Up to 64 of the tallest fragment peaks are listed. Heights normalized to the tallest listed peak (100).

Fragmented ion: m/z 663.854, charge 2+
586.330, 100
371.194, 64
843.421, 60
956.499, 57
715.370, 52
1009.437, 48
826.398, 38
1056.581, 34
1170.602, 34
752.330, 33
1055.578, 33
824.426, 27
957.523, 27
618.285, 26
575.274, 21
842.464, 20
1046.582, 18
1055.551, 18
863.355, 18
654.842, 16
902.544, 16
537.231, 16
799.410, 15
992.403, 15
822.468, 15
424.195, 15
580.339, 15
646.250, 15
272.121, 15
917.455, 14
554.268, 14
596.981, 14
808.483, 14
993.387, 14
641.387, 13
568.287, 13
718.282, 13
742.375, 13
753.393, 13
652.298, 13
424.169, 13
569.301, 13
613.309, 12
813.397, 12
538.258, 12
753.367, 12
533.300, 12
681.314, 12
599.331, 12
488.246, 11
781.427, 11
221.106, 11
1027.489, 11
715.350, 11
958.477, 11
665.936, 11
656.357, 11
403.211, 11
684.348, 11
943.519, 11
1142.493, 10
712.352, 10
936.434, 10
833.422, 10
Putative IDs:
#1 [+57.0215]-VDVIQEPGLSGR, highly likely, 85%
Mods: carbamidomethylation on the N-terminus
Chemical formula: C56H95N17O20
Share of listed intensity explained: 40%
Backbone bonds with an ion: 6 of 11
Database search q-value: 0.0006
Neutral mass: 1325.693 Da
Annotation: b2 at 272.121; b3 at 371.194; y6-NH3 at 569.301; y6 at 586.330; precursor-H2O++ at 654.842; y7 at 715.370; y8-NH3 at 826.398; y8 at 843.421; y9 at 956.499; y10 at 1055.578; y10 13C at 1056.581; y11 at 1170.602

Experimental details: The sample analysed here came from Mus musculus. Conditions of this sample: method: nanoLC-MS/MS, timsTOF Pro. Cleaved with trypsin.